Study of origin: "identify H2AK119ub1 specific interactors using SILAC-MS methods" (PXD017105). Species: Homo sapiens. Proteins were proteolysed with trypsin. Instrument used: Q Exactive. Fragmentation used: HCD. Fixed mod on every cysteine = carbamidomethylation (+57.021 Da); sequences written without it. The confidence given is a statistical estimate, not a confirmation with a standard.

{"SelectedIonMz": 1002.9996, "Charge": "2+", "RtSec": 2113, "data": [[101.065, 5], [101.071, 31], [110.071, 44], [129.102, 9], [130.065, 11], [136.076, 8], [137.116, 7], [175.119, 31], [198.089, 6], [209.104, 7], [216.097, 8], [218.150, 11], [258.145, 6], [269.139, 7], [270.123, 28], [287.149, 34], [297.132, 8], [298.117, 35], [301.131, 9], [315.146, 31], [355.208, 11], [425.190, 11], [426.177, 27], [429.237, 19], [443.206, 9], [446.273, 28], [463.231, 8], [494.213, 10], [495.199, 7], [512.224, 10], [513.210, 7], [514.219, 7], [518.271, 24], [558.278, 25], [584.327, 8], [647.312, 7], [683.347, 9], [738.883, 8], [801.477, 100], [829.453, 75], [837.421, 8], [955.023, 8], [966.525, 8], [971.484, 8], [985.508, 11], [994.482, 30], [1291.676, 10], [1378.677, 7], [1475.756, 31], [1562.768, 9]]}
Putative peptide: QWQSPSPDLHPTIYHAK
Chance of being right: 0.99
Next best: none in contention
Modified residues: none
Molecular formula: C92H133N25O26
Theoretical neutral mass: 2003.9854 Da
Explained intensity: 61%
Cleavages seen: 9 of 16
From protein: Cytosolic carboxypeptidase 1 (AGTPBP1, Q9UPW5)
Precursor neutral mass: 2003.985 Da
Order not fixed by the main ion series: Q1-W2, P5-S6, P7-L9, P11-I13, A16-K17
Peak labels: 101.071 = a1, 110.071 = imm(H), 129.102 = y1-18, 136.076 = imm(Y), 198.089 = internal QS-18, 209.104 = internal HA, 216.097 = internal QS, 218.150 = y2, 287.149 = a2, 297.132 = b2-18, 298.117 = b2-17, 301.131 = internal YH, 315.146 = b2, 355.208 = y3, 425.190 = b3-18, 426.177 = b3-17, 443.206 = b3, 463.231 = internal PDLH, 512.224 = b4-18, 513.210 = b4-17, 518.271 = y4, 647.312 = internal PSPDLH, 683.347 = internal PTIYHA, 829.453 = y7, 837.421 = y15-17^2, 966.525 = y8, 994.482 = parent-17^2, 1291.676 = y11, 1475.756 = y13, 1562.768 = y14